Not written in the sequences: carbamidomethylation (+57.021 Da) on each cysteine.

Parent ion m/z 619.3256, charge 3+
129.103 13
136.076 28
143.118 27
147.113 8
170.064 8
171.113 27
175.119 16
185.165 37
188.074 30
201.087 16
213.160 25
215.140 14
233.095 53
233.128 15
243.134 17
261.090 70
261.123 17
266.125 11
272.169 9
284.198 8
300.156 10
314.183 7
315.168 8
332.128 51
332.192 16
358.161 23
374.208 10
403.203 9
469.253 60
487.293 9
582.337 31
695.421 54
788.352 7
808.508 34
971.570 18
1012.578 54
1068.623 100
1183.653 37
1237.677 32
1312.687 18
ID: MEAVLEDPYILIHQGK
Probability: 99%
Formula: C84H134N20O25S
Precursor mass error: -0.0 ppm
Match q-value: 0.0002
Protein match: Chaperonin GroEL (groL2, A0ABY3Z609)
Position in protein: 209-224
Measured neutral mass: 1854.955 Da
Peak identities:
| m/z | ion |
|---|---|
| 147.113 | y1+ |
| 332.192 | y3+ |
| 469.253 | y4+ |
| 582.337 | y5+ |
| 695.421 | y6+ |
| 808.508 | y7+ |
| 971.570 | y8+ |
| 1068.623 | y9+ |
| 1183.653 | y10+ |
| 1312.687 | y11+ |
| 261.090 | b2+ |
| 332.128 | b3+ |
| 788.352 | b7+ |
| 129.103 | y1-H2O+ |
| 314.183 | y3-H2O+ |
| 315.168 | y3-NH3+ |
| 233.095 | a2+ |
| 143.118 | internal AV-CO |
| 171.113 | internal AV |
| 185.165 | internal VL-CO |
| 201.087 | internal EA |
| 213.160 | internal VL |
| 215.140 | internal LE-CO |
| 233.128 | internal PY-CO |
| 243.134 | internal LE |
| 261.123 | internal PY |
| 266.125 | internal HQ |
| 284.198 | internal AVL |
| 300.156 | internal EAV |
| 358.161 | internal LED |
| 374.208 | internal PYI |
| 487.293 | internal PYIL |
| 136.076 | imm Y |

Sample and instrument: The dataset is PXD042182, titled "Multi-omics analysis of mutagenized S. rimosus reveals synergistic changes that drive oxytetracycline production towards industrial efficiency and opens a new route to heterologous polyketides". The sample originates from Streptomyces rimosus subsp. rimosus. For digestion, trypsin was used. Measured on Q Exactive HF. Where isotope peaks gave a fragment's charge, it was converted to its singly charged m/z.